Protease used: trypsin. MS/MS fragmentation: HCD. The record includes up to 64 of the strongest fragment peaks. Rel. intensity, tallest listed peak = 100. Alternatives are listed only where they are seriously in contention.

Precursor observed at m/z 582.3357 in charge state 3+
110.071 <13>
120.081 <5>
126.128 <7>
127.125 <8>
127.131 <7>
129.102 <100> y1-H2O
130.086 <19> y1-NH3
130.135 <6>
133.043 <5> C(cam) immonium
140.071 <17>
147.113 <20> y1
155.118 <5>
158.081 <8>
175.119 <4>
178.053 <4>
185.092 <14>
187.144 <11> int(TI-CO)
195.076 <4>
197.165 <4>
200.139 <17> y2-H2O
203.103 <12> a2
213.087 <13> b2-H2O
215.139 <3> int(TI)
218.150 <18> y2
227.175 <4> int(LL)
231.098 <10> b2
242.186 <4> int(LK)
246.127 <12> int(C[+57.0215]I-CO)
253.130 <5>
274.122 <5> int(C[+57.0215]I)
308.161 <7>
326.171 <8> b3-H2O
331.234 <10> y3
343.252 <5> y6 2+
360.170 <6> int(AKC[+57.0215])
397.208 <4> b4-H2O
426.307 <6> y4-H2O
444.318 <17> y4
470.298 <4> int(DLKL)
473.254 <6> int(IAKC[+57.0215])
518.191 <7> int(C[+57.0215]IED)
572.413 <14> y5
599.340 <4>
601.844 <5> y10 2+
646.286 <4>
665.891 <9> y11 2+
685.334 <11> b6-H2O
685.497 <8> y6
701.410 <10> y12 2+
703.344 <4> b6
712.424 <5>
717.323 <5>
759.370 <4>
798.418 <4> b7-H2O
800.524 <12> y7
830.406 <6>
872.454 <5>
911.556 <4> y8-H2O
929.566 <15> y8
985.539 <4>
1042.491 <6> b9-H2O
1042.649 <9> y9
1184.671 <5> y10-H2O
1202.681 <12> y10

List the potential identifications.
ETIAKC[+57.0215]IEDLKLLAK (99%)

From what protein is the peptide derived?
ATP synthase peripheral stalk subunit b, mitochondrial (Atp5pb, Q9CQQ7, Mus musculus), residues 234 to 248.

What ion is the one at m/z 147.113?
m/z 147.113 is identified as y1, representing the last residue (K), charge 1+.

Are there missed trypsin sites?
Uncut after K5 and K11; total 2.

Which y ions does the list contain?
y1, y2, y3, y4, y5, y6, y7, y8, y9, y10, y11 and y12.